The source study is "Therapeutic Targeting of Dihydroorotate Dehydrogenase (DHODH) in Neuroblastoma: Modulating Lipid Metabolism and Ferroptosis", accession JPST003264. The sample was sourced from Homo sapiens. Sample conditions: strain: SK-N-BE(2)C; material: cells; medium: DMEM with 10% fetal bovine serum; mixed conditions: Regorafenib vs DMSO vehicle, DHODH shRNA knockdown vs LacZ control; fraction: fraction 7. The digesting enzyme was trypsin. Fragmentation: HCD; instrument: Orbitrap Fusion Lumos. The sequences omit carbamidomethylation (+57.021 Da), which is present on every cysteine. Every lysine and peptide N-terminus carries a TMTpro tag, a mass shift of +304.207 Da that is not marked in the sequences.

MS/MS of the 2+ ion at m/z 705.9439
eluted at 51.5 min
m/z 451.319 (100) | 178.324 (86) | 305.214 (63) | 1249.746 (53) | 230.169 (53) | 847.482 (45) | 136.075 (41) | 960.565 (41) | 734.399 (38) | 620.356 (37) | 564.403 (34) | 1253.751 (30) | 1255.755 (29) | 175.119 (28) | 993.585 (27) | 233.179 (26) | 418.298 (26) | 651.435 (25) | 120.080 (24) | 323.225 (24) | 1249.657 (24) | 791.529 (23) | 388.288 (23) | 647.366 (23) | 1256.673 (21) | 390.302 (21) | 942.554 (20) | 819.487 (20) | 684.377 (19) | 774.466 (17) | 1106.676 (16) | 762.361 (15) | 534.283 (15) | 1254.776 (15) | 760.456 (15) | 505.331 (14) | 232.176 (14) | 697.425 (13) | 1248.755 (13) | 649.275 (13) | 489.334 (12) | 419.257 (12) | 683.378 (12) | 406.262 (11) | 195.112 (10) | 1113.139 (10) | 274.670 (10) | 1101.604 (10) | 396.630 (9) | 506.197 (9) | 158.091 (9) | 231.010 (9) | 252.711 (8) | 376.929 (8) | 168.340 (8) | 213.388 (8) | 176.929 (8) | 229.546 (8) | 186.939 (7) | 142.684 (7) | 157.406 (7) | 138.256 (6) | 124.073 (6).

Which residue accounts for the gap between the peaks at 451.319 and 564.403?
Observed difference: 113.084. Matching residue: leucine or isoleucine (L/I). Residue mass: 113.084.

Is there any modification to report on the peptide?
None.

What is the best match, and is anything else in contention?
LSDNILK (0.95)

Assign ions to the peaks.
- y(1), 451.319
- tag ion, 305.214
- b(5), 847.482
- b(6), 960.565
- b(4), 734.399
- b(3), 620.356
- y(2), 564.403
- y(6), 993.585
- b(1), 418.298
- y(4), 791.529
- a(1), 390.302
- b(6)-H2O, 942.554
- a(5), 819.487
- b(2), 505.331
- precursor-NH3++, 697.425

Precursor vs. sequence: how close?
Compared with the calculated m/z (705.9442), the error amounts to -0.5 ppm.

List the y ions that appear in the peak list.
y1, y2, y4 and y6.